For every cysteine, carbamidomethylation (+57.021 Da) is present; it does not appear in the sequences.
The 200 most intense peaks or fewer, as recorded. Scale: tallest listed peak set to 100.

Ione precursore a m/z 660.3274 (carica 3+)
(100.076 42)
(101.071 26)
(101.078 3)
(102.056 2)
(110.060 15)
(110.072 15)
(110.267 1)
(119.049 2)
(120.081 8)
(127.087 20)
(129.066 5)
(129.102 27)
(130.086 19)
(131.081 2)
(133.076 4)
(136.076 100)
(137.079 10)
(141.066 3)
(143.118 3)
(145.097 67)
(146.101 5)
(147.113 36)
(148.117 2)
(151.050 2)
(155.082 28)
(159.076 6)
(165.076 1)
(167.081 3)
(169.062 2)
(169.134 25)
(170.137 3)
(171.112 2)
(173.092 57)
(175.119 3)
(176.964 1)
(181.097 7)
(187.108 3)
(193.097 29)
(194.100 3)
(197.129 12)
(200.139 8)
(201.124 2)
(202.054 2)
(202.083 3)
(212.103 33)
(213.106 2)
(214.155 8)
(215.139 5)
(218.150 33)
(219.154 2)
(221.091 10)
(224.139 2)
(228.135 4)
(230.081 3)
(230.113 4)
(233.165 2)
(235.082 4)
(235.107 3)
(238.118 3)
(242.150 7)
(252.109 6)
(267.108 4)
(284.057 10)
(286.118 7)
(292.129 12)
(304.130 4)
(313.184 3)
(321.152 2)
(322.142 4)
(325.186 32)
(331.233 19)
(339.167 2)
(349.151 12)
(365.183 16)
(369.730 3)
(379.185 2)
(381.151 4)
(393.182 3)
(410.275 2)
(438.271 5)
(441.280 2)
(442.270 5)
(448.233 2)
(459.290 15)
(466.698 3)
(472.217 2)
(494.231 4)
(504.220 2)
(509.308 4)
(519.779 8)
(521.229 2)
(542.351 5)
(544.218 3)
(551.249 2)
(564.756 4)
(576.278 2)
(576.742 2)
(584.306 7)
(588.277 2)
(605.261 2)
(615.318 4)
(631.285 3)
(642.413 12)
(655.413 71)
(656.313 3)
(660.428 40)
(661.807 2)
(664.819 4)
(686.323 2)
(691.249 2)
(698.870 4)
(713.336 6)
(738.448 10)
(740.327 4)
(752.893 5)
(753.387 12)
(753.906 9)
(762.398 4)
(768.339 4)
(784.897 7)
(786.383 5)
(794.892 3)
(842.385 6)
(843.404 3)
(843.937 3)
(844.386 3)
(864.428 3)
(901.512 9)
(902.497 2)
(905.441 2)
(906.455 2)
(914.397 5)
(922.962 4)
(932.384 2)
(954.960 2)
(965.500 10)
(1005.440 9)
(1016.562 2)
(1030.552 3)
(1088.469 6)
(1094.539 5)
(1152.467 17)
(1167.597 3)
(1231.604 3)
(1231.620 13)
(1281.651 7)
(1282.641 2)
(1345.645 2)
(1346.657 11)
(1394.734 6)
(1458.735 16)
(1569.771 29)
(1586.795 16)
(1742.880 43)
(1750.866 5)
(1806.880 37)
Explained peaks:
147.113 → y1+
218.150 → y2+
331.233 → y3+
459.290 → y4+
655.413 → y6+
965.500 → y8+
1231.620 → y10+
1345.645 → y11+
1458.735 → y12+
1586.795 → y13+
1806.880 → y15+
173.092 → b2+
230.113 → b3+
521.229 → b5+
129.102 → y1-H2O+
130.086 → y1-NH3+
200.139 → y2-H2O+
201.124 → y2-NH3+
441.280 → y4-H2O+
442.270 → y4-NH3+
738.448 → y7-CH4SO+
901.512 → y8-CH4SO+
1030.552 → y9-CH4SO+
1281.651 → y11-CH4SO+
664.819 → y11-NH3++
1394.734 → y12-CH4SO+
1569.771 → y13-NH3+
784.897 → y13-H2O++
1742.880 → y15-CH4SO+
155.082 → b2-H2O+
212.103 → b3-H2O+
145.097 → a2+
131.081 → TG-CO internal
141.066 → TG-H2O internal
159.076 → TG internal
169.134 → PV-CO internal
193.097 → GY-CO internal
197.129 → PV internal
214.155 → QL-CO internal
221.091 → GY internal
228.135 → LN internal
242.150 → QL internal
252.109 → NH internal
267.108 → HE internal
292.129 → YQ internal
304.130 → TGY-H2O internal
313.184 → QIA internal
322.142 → TGY internal
325.186 → PVQ internal
349.151 → GYQ internal
381.151 → NHE internal
438.271 → PVQI internal
494.231 → LNHE internal
509.308 → PVQIA internal
544.218 → NHEY internal
101.071 → imm. Q
102.056 → imm. E
110.072 → imm. H
136.076 → imm. Y
137.079 → imm. Y 13C
146.101 → a2+ 13C
148.117 → y1+ 13C
170.137 → PV-CO internal 13C
194.100 → GY-CO internal 13C
213.106 → b3-H2O+ 13C
219.154 → y2+ 13C
Suggested sequence: ATGYQLNHEYM(ox)PVQIAK (99%)
Mods: oxidation on M11
Elemental formula: C88H135N23O27S
Monoisotopic mass: 1977.9618 Da
Precursor mass error: -0.7 ppm
Bond coverage: 12 of 16
Source protein: Nebulin isoform X1 (neb, A0AC58GGB3)
Organism: Danio rerio
Neutral mass: 1977.960 Da
Order taken from the database: A1-T2, H8-E9, Y10-M11, P12-V13

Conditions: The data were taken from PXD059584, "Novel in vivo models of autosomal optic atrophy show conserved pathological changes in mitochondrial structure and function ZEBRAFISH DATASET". The sample was prepared from Danio rerio. Conditions of this sample: material: larval heads. The proteins were cleaved with trypsin. Mass spectrometer used: Q Exactive. Charge deconvolution was applied to those fragments whose charge was readable.